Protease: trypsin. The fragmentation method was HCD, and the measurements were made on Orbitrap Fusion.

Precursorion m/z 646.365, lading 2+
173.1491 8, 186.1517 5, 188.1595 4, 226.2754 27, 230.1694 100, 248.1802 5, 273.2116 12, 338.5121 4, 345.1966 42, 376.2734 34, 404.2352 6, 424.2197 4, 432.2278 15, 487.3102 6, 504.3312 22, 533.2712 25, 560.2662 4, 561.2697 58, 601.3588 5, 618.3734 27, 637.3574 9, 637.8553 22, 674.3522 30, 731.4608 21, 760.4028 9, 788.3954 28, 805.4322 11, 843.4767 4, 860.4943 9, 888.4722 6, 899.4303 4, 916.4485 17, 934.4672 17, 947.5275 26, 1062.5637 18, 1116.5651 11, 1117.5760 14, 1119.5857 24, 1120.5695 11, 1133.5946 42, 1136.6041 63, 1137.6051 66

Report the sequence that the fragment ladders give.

The precursor appears at m/z 646.365 with charge 2+; its neutral mass is 1290.715 Da.

We read the y series from the C-terminus, starting from water plus a proton (19.018):
y1 376.2734: +357.2556 = K(+229.16)
y2 504.3312: +128.0578 = Q
y3 618.3734: +114.0422 = N
y4 731.4608: +113.0874 = L/I
y5 860.4943: +129.0335 = E
y6 947.5275: +87.0332 = S
How far from the last y ion to MH+? 344.20 = D with the terminal +229.16

In the b series, reading runs from the N-terminus and begins at a proton (1.007):
b1 345.1966: +344.1893 = D with the terminal +229.16
b2 432.2278: +87.0312 = S
b3 561.2697: +129.0419 = E
b4 674.3522: +113.0825 = L/I
b5 788.3954: +114.0432 = N
b6 916.4485: +128.0531 = Q
Step from the final b ion to the whole peptide (MH+ - H2O): 357.26 = K(+229.16)

(+229.16)-DSELNQK(+229.16), calculated mass 1290.719 Da, is the peptide that was matched. These steps cannot tell L from I.

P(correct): 99%
Identified fragments: [(376.27, "y1"), (504.33, "y2"), (618.37, "y3"), (731.46, "y4"), (860.49, "y5"), (947.53, "y6"), (345.20, "b1"), (432.23, "b2"), (561.27, "b3"), (674.35, "b4"), (788.40, "b5"), (916.45, "b6"), (487.31, "y2-NH3"), (843.48, "y5-NH3"), (899.43, "b6-NH3"), (404.24, "a2"), (533.27, "a3"), (760.40, "a5"), (637.36, "p-H2O++"), (637.86, "p-NH3++"), (230.17, "intact tag")]